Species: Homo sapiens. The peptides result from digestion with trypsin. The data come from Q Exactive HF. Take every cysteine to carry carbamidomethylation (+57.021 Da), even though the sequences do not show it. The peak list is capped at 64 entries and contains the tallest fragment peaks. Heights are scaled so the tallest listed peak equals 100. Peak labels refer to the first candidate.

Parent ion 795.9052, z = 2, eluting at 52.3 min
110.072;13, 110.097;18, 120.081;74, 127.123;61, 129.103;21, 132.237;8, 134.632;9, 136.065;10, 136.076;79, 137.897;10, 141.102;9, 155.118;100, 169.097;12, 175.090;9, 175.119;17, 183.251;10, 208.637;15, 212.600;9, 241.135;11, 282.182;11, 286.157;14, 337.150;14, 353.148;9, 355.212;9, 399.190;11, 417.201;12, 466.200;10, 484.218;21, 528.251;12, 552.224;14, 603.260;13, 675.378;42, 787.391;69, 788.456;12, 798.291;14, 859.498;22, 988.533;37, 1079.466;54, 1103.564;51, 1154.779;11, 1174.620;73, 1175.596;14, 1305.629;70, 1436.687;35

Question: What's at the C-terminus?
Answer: Arginine [R].

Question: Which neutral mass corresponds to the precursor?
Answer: Subtract 1.00728 from the m/z and multiply the result by 2: 1589.796 Da.

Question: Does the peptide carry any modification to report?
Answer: Yes, namely an acetaldehyde adduct on the N-terminus.

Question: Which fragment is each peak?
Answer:
| m/z | ion |
|---|---|
| 155.118 | b1 |
| 1174.620 | y12 |
| 1305.629 | y13 |
| 787.391 | precursor-17^2 |
| 127.123 | a1 |
| 1103.564 | y11 |
| 675.378 | y7 |
| 988.533 | y10 |
| 1436.687 | y14 |
| 859.498 | y9 |
| 175.119 | y1 |
| 286.157 | b2 |
| 603.260 | b5 |
| 417.201 | b3 |
| 788.456 | y8 |
| 399.190 | b3-18 |

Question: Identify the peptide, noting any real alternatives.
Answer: [Delta:H(2)C(2)]-KMMADEALGSGLVSR, 90%

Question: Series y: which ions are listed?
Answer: y1, y7, y8, y9, y10, y11, y12, y13 and y14.

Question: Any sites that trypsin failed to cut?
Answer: Total missed: 1 (after K1).

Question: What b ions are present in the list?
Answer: b1, b2, b3 and b5.

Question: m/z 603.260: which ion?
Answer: The ion observed at m/z 603.260 is b5. It represents the first 5 residues (KMMAD), charge 1+.